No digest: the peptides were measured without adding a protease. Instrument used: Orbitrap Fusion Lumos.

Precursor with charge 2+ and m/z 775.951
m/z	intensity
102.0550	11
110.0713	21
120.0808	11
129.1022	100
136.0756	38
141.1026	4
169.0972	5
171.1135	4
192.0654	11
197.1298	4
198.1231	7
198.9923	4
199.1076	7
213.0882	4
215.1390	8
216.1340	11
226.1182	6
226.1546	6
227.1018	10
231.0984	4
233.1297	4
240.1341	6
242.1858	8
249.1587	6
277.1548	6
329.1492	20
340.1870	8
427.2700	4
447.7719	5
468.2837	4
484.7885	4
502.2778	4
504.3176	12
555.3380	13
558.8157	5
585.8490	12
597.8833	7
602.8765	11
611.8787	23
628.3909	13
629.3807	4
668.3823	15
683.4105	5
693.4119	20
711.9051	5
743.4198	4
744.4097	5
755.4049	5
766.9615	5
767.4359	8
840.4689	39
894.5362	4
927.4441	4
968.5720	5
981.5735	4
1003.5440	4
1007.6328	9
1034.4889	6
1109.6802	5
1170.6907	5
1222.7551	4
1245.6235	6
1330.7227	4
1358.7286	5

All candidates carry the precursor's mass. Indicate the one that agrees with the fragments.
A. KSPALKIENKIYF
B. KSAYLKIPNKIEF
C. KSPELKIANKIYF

Result: C, KSPELKIANKIYF.

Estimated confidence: confident
Identified fragments: 102.0550 imm(E); 120.0808 imm(F); 136.0756 imm(Y); 198.1231 b2-H2O; 199.1076 b2-NH3; 216.1340 b2; 329.1492 y2; 340.1870 internal PEL; 427.2700 internal KIAN; 468.2837 internal PELK; 555.3380 b10(2+); 602.8765 b11-H2O(2+); 611.8787 b11(2+); 668.3823 y11(2+); 683.4105 b6; 693.4119 b12(2+); 711.9051 y12(2+); 755.4049 y6; 767.4359 parent-NH3(2+); 981.5735 b9; 1109.6802 b10; 1222.7551 b11